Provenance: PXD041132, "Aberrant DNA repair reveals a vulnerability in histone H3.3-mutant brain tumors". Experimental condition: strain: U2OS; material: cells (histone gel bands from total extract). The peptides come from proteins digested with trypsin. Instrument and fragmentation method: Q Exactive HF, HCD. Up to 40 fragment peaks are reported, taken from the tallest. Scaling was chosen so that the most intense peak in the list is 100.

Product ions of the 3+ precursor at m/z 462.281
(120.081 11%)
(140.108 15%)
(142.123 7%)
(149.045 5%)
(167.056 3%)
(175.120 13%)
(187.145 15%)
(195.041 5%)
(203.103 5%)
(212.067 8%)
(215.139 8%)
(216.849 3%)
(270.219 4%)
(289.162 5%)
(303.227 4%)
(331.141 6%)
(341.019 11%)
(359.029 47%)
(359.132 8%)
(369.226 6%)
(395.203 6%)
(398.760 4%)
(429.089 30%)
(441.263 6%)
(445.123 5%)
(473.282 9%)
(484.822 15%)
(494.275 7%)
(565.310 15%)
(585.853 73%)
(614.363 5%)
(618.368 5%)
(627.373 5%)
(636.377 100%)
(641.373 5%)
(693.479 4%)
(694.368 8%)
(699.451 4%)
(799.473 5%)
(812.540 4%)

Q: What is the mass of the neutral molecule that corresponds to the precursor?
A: 1383.821 Da. Working: subtract the proton mass 1.00728 from the m/z, then multiply by 3.

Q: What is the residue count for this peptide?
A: Number of residues: 12.

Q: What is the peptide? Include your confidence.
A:
* ITSDRLLIK[+56.0262]GGR (prob. 0.90)

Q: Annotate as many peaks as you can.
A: {"175.12": "y1", "289.16": "y3", "473.28": "y4", "699.45": "y6", "812.54": "y7", "484.82": "y8++", "585.85": "y10++", "636.38": "y11++", "215.14": "b2", "799.47": "b7", "627.37": "y11-H2O++", "187.15": "a2"}